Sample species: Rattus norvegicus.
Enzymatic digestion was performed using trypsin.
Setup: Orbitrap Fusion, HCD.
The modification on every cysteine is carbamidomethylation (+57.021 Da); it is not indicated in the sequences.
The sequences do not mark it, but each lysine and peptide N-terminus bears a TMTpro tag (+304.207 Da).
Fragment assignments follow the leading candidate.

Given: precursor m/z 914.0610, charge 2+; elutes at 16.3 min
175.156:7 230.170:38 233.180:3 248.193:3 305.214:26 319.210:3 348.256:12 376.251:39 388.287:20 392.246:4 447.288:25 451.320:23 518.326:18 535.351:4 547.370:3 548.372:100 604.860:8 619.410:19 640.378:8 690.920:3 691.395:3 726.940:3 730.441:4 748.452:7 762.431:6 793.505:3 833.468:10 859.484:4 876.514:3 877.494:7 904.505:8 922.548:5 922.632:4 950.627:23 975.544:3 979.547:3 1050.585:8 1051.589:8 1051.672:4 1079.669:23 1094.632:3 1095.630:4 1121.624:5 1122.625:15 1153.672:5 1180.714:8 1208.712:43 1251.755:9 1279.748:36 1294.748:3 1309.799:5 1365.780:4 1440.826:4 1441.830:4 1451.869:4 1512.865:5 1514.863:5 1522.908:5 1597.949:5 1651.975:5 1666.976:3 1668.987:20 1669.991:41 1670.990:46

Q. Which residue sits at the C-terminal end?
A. That is lysine (K).

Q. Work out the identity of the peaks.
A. 451.320: y1 +K, 548.372: y2 +P, 619.410: y3 +A, 748.452: y4 +E, 877.494: y5 +E, 1309.799: y6 +K, 690.920: y7^2+ +A, 1451.869: y8 +A, 376.251: b1 +A, 447.288: b2 +A, 518.326: b3 +A, 950.627: b4 +K, 1079.669: b5 +E, 1208.712: b6 +E, 604.860: b6^2+, 1279.748: b7 +A, 640.378: b7^2+, 730.441: y4-18, 859.484: y5-18, 348.256: a1, 922.632: a4, 1051.672: a5, 1180.714: a6, 1251.755: a7, 691.395: int. KEE, 762.431: int. AKEE, 305.214: tag ion

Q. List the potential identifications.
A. AAAKEEAPK
Confidence in the match: confident

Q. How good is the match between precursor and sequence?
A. m/z calculated: 914.0614. Resulting error: -0.5 ppm.

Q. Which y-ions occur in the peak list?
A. y1, y2, y3, y4, y5, y6, y7 and y8.